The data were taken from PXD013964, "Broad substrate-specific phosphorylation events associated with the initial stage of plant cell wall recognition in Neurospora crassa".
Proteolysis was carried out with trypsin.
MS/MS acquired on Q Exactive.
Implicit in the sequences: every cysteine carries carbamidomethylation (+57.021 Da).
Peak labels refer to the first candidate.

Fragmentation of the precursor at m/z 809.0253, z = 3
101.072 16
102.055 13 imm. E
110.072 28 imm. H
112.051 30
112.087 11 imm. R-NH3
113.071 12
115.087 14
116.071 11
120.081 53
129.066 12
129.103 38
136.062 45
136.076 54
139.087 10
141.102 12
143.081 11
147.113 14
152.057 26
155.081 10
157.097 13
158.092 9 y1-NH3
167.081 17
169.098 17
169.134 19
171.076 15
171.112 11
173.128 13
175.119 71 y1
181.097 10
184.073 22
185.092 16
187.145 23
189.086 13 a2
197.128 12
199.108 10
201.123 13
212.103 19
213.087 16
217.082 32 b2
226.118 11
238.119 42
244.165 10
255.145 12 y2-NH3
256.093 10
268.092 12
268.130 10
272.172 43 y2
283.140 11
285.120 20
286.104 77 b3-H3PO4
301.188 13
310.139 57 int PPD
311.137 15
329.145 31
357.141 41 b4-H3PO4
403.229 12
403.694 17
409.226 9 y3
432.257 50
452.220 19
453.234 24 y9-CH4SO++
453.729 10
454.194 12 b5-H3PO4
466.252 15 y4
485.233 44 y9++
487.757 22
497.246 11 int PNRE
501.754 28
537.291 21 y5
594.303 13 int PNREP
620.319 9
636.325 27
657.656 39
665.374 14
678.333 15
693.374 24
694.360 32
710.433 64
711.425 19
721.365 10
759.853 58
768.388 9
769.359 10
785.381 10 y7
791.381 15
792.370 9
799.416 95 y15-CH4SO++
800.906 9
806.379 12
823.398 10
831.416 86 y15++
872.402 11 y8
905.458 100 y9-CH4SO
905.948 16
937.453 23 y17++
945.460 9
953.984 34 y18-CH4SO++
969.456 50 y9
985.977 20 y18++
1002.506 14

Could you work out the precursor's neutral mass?
2424.054 Da, the result of (m/z minus 1.00728) times 3.

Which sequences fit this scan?
- TDS[Phospho]APPDPNREPVPSTM[Oxidation]AGHPR [98%]

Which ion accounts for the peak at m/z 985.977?
The peak at m/z 985.977 is the ion y18++, which here means the last 18 residues (PPDPNREPVPSTMAGHPR), charge 2+.